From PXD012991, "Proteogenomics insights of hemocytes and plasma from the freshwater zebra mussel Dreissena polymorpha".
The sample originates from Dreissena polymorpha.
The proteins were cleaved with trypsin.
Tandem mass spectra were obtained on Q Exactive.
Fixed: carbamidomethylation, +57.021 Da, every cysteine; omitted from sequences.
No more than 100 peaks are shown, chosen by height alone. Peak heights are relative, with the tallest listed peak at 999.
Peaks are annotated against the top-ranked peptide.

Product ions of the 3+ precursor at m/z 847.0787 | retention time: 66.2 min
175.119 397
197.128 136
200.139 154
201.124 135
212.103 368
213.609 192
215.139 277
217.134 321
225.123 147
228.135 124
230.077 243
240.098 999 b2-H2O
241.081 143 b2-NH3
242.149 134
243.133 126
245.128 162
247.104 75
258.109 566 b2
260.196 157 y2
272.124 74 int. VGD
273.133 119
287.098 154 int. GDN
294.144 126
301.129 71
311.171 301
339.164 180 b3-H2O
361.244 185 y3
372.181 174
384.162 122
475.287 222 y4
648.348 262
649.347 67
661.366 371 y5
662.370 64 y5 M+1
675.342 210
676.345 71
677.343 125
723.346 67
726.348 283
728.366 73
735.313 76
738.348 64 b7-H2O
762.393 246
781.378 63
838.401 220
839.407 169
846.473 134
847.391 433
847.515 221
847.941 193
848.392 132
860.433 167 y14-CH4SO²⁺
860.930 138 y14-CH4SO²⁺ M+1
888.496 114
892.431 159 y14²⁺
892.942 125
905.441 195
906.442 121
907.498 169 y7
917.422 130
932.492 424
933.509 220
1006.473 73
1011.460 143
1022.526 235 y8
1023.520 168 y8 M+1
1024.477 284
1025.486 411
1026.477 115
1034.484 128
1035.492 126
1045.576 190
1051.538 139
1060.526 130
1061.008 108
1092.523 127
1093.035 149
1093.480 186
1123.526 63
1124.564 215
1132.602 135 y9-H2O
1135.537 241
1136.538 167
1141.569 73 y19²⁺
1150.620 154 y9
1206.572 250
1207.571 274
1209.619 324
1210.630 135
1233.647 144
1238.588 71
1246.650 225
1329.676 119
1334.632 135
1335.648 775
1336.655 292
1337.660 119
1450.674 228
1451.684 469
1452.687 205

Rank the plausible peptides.
EQVGDNITEQQM(ox)KDFVWNTLK [confident]

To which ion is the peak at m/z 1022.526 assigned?
What appears at m/z 1022.526 is y8, namely the last 8 residues (DFVWNTLK), charge 1+.